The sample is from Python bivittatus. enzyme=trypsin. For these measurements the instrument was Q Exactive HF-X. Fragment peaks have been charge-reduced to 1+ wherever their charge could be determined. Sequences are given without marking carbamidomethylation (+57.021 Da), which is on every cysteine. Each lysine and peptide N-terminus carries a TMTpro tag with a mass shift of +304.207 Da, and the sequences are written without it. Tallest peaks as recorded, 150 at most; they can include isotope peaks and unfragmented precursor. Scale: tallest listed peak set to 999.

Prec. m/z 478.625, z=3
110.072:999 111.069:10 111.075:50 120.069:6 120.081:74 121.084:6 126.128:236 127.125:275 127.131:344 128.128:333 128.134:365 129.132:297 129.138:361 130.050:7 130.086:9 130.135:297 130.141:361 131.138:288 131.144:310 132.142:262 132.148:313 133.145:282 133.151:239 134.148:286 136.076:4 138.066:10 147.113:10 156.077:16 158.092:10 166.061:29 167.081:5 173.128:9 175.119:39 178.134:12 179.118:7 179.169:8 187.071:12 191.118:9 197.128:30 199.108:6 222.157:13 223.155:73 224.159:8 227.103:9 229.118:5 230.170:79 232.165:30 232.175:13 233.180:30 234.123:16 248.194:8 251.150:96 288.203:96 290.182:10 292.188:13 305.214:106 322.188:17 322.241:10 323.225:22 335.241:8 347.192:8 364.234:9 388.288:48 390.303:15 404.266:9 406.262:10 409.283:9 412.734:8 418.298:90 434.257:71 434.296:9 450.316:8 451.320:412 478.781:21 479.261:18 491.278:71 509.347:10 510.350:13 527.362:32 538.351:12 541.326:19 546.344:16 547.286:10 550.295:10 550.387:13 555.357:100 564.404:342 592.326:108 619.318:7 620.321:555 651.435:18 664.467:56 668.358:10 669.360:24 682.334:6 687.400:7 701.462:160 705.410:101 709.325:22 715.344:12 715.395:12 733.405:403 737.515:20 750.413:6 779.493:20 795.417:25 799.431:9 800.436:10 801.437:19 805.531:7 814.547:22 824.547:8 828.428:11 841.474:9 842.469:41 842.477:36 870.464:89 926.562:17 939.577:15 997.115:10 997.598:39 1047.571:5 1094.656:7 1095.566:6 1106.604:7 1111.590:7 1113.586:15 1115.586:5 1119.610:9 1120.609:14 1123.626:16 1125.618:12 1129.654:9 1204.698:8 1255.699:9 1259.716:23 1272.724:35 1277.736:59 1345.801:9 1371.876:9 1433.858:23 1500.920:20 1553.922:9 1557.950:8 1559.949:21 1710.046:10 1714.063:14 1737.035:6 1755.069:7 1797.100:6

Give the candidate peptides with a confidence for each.
EGELHLK (prob. 99%)

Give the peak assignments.
110.072 [imm(H)], 620.321 [b3], 451.320 [y1], 733.405 [b4], 128.134 [reporter ion], 129.138 [reporter ion], 130.141 [reporter ion], 127.131 [reporter ion], 564.404 [y2], 128.128 [reporter ion], 132.148 [reporter ion], 131.144 [reporter ion], 130.135 [reporter ion], 129.132 [reporter ion], 131.138 [reporter ion], 134.148 [reporter ion], 133.145 [reporter ion], 127.125 [reporter ion], 132.142 [reporter ion], 133.151 [reporter ion], 126.128 [reporter ion], 701.462 [y3], 592.326 [a3], 305.214 [cleaved tag], 705.410 [a4], 251.150 [internal-LH], 870.464 [b5], 223.155 [internal-LH-CO], 491.278 [b2], 434.257 [b1], 111.075 [imm(H) 13C], 842.469 [a5], 1433.858 [p], 814.547 [y4], 926.562 [y5-NH3], 715.395 [b4-H2O], 187.071 [internal-GE], 406.262 [a1], 364.234 [internal-LHL], 434.296 [y1-NH3], 224.159 [internal-LH-CO 13C]

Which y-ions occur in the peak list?
y1, y2, y3 and y4.

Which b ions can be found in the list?
b1, b2, b3, b4 and b5.

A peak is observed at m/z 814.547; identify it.
The signal at m/z 814.547 corresponds to y4, namely the last 4 residues (LHLK), charge 1+.